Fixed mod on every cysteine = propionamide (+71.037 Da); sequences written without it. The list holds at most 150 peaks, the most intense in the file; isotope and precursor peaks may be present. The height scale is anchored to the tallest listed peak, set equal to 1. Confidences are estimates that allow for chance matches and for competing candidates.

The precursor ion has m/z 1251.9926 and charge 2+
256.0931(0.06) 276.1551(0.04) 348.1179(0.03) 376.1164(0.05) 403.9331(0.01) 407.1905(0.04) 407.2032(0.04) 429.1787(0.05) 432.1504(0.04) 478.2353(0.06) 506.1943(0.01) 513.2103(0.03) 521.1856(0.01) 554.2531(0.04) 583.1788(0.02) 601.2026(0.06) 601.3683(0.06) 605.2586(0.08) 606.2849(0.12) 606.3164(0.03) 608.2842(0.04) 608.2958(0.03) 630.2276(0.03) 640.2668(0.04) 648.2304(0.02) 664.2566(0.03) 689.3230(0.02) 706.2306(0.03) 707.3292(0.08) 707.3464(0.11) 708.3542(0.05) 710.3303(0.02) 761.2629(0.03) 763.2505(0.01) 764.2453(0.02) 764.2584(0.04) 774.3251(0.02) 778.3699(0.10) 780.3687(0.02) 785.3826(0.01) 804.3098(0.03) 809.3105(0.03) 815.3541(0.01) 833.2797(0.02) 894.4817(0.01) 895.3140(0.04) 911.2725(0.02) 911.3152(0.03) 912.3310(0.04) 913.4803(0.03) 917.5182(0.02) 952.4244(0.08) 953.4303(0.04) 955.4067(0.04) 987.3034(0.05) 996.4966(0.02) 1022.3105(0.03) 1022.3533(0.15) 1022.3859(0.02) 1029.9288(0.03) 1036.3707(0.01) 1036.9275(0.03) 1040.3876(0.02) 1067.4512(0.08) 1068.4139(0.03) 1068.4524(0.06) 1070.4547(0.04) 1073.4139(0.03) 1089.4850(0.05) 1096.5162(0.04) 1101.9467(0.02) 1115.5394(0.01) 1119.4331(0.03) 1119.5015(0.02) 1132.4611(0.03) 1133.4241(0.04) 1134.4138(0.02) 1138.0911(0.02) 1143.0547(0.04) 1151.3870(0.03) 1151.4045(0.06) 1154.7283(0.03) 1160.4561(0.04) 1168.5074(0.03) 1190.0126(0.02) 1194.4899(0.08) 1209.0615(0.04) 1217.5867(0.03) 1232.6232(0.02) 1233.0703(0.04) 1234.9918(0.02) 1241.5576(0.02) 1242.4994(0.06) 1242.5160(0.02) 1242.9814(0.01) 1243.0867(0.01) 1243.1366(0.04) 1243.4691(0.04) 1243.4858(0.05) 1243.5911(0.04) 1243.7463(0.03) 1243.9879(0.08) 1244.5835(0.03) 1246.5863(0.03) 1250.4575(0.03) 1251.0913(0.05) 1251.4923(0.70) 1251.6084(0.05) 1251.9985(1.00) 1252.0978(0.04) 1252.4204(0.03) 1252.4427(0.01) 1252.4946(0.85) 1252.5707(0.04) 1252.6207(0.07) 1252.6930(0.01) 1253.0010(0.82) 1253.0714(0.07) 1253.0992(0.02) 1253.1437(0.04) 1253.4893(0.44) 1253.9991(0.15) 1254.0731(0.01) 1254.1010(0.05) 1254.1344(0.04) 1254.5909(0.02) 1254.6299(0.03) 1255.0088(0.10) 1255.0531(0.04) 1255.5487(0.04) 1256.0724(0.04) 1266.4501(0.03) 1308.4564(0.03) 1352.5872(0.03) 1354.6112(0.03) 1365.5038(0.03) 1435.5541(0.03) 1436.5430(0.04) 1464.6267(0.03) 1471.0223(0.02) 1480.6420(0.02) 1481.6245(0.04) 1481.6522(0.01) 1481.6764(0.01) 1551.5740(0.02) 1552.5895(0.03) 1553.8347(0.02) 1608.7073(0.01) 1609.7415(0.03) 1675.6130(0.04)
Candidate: NADMSEDMQQ[+0.9840]DAVDCATQAMEK (confidence 0.90)
Mods: deamidation on Q10
Calculated mass: 2501.9655 Da
Matched intensity: 27%
Bond coverage: 15 of 21
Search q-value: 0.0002
Species: Homo sapiens
Observed mass: 2501.971 Da
Fragment annotation: 276.16 -> y2, 376.12 -> int. EDM, 407.19 -> y3, 432.15 -> b4, 478.24 -> y4, 606.28 -> y5, 630.23 -> b6-H2O, 648.23 -> b6, 689.32 -> y6-H2O, 707.35 -> y6, 708.35 -> y6 isotope, 763.25 -> b7, 778.37 -> y7, 952.42 -> y8, 953.43 -> y8 isotope, 1022.35 -> b9, 1067.45 -> y9, 1068.45 -> y9 isotope, 1101.95 -> y19++, 1151.40 -> b10, 1242.98 -> precursor-H2O++, 1243.47 -> precursor-NH3++, 1252.00 -> precursor++, 1266.45 -> b11, 1352.59 -> y12, 1436.54 -> b13, 1464.63 -> y13-NH3, 1481.62 -> y13, 1551.57 -> b14, 1552.59 -> b14 isotope

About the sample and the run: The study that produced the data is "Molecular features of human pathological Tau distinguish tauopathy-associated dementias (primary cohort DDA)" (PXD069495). The sample analysed here came from Homo sapiens. Experimental condition: material: cerebral cortex; clinical group: chronic traumatic encephalopathy; extract: sarkosyl-insoluble fraction. The protease here was trypsin. Which instrument? timsTOF Pro.